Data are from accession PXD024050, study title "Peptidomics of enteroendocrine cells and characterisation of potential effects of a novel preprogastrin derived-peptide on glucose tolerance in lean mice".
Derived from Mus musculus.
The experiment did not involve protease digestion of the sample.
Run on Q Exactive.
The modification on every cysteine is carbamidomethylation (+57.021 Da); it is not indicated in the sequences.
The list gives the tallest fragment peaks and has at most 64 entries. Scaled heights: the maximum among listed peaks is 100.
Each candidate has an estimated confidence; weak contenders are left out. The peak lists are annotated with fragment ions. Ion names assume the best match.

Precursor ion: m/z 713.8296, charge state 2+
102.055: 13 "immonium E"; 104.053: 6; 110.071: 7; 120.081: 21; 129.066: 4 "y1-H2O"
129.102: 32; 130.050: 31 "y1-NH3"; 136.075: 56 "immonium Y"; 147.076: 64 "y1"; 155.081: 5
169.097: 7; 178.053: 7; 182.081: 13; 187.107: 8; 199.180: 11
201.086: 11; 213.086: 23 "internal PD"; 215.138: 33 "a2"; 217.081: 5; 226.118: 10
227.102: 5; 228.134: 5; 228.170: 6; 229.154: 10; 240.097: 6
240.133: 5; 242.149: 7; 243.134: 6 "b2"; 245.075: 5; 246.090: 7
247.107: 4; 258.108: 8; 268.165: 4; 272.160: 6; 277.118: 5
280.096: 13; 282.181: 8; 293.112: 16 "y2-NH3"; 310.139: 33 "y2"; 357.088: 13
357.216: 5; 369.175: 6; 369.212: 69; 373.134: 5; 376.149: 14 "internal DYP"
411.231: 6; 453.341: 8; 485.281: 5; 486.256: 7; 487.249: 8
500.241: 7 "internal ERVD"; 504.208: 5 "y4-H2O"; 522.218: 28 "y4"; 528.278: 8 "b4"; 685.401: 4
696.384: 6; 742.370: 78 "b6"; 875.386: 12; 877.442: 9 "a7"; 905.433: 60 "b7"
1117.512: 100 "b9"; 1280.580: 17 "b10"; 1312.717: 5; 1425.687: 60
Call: LEERVDYPDYQ
Reliability: secure
Mods: none
Elemental formula: C63H91N15O23
Calculated monoisotopic mass: 1425.6412 Da
Mass error: +2.4 ppm
Backbone bonds with an ion: 6 of 10
Species: Mus musculus
Measured neutral mass: 1425.645 Da